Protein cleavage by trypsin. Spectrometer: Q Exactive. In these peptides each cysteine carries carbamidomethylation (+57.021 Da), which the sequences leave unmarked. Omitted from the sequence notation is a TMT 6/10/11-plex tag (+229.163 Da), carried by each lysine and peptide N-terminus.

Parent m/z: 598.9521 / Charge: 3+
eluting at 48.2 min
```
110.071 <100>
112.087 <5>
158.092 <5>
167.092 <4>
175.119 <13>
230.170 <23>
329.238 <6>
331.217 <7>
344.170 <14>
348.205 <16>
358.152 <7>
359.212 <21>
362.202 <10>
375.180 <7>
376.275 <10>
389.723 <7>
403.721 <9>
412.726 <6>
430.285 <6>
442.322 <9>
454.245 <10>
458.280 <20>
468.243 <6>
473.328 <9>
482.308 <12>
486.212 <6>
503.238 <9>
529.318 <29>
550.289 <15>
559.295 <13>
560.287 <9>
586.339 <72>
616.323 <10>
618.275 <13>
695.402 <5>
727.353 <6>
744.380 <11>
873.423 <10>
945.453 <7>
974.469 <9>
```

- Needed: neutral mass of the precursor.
  That works out to 1793.834 Da: (m/z − 1.00728) × 3.

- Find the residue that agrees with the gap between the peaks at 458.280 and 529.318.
  The separation is 71.038, consistent with alanine (A) at residue mass 71.037.

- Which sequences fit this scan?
  - EVAGHTEQLQMS[Phospho]R, 99%

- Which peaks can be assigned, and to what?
  y1 175.119; b1 359.212; b2 458.280; b3 529.318; b4 586.339; b5++ 362.202; b6++ 412.726; y1-NH3 158.092; y3-H3PO4 375.180; y4-H3PO4 503.238; y5-H3PO4 616.323; y6-H3PO4 744.380; y7-H3PO4 873.423; y8-H3PO4 974.469; b6-H2O++ 403.721; b7-H2O++ 468.243; a1 331.217; a2 430.285; immonium H 110.071; immonium R-NH3 112.087; intact tag 230.170

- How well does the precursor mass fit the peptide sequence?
  Against the calculated m/z of 598.9518, the error is +0.6 ppm.

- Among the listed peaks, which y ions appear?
  y1.

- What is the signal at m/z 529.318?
  m/z 529.318 represents b3, namely the first 3 residues (EVA), charge 1+.

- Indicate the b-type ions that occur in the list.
  b1, b2, b3, b4, b5 and b6.